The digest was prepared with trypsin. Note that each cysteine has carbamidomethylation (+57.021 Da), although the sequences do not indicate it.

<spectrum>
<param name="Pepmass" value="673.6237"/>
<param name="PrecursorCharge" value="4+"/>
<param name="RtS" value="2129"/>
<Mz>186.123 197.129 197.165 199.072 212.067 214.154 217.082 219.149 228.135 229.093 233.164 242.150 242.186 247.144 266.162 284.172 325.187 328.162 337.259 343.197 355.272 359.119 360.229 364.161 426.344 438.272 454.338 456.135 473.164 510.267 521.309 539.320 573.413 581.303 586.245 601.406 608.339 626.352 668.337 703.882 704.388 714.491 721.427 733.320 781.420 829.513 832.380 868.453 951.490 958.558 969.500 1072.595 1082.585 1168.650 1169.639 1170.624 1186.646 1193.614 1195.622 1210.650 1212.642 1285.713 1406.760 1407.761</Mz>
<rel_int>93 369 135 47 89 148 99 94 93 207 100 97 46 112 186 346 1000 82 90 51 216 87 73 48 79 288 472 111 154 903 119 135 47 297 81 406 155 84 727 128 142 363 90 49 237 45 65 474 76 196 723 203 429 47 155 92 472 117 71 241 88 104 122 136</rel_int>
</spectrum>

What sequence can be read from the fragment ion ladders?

For precursor m/z 673.6237 and charge 4+: neutral mass 2690.466 Da.

y ions read from the C-terminal end; the starting point is water plus a proton (19.018):
y2 284.172: +265.154 = a gap that could be H + K
y4 510.267: +226.095 = a gap that could be E + P
y5 581.303: +71.036 = A
y6 668.337: +87.034 = S
y7 781.420: +113.083 = L/I
y8 868.453: +87.033 = S
y9 969.500: +101.047 = T
y10 1082.585: +113.085 = L/I
y11 1210.650: +128.065 = Q
y13 1406.760: +196.110 = a gap that could be P + V
Between the last y ion and the whole peptide (MH+): 1284.71 = a gap of unknown composition

b fragments, read from the N-terminus, starting with one proton (1.007):
b2 242.186: +241.179 = a gap that could be K + L/I
b3 355.272: +113.086 = L/I
b4 454.338: +99.066 = V
b5 601.406: +147.068 = F
b6 714.491: +113.085 = L/I
b7 829.513: +115.022 = tentatively D
b8 958.558: +129.045 = E
b9 1072.595: +114.037 = N
b10 1186.646: +114.051 = N
b11 1285.713: +99.067 = V

Sequence with mass gaps: [gap 241.179]LVFL[gap 115.022]ENNV[gap 196.110]QLTSLSA[gap 226.095][gap 265.154]. Read L as L or I.

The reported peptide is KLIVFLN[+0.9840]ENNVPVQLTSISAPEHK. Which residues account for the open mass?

- KL: calculated 241.179, observed 241.179
- N[+0.9840]: calculated 115.027, observed 115.022
- PV: calculated 196.121, observed 196.110
- PE: calculated 226.095, observed 226.095
- HK: calculated 265.154, observed 265.154
Whole peptide: calculated 2690.464 Da, measured 2690.466.

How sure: good, 95%
Annotated peaks: 325.187 [int PVQ]; 510.267 [y4+]; 668.337 [y6+]; 969.500 [y9+]; 868.453 [y8+]; 454.338 [b4+]; 1186.646 [b10+]; 1082.585 [y10+]; 601.406 [b5+]; 197.129 [int VP]; 714.491 [b6+]; 284.172 [y2+]; 581.303 [y5+]; 438.272 [int PVQL]; 1210.650 [y11+]; 781.420 [y7+]; 355.272 [b3+]; 229.093 [int NN]; 1072.595 [b9+]; 958.558 [b8+]; 266.162 [y2-H2O+]; 473.164 [int N[+0.9840]ENN]; 214.154 [int QL-CO]; 704.388 [y13++ iso1]; 1407.761 [y13+ iso1]; 539.320 [int PVQLT]; 703.882 [y13++]; 1406.760 [y13+]; 1193.614 [y11-NH3+]; 247.144 [int VF]; 1285.713 [b11+]; 242.150 [int QL]; 219.149 [int VF-CO]; 228.135 [int VQ]; 337.259 [b3-H2O+]; 359.119 [int N[+0.9840]EN]; 626.352 [int PVQLTS]; 328.162 [int NNV]; 426.344 [a4+]; 951.490 [y9-H2O+]; 360.229 [int IVF]; 343.197 [int QLT]; 364.161 [int PEH]; 573.413 [a5+]; 242.186 [b2+]; 829.513 [b7+]